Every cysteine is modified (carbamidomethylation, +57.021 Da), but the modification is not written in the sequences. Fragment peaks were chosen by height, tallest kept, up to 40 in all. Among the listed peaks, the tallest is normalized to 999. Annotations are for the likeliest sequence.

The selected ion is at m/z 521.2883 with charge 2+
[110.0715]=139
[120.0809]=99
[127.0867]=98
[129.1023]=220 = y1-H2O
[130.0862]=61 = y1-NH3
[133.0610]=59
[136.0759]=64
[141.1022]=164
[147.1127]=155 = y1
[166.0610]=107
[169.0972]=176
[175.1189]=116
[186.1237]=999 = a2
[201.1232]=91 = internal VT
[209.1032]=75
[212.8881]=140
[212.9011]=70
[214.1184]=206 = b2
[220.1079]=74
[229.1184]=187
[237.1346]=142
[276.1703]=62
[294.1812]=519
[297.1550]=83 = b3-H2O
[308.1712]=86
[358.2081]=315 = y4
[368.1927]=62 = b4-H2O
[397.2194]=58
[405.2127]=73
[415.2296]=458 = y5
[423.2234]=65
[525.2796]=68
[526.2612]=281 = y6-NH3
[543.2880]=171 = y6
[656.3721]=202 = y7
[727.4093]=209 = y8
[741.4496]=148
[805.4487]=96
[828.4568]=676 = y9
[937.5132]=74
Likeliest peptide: NVTAIQGPGGK [0.99]
PTMs: none | Calculated mass: 1040.5615 Da | Mass error: +0.6 ppm | Bond coverage: 7 of 10 | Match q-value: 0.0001 | Protein: Isocitrate dehydrogenase [NAD] subunit alpha, mitochondrial (IDH3A, P50213) | Position in protein: 67-77

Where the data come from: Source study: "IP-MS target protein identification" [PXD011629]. Experimental condition: material: SDS-PAGE gel band of immunoprecipitate; treatment: immunoprecipitation with monoclonal antibody; extract: antibody pull-down, in-gel digest. The proteins underwent trypsin digestion. Dissociation method: HCD.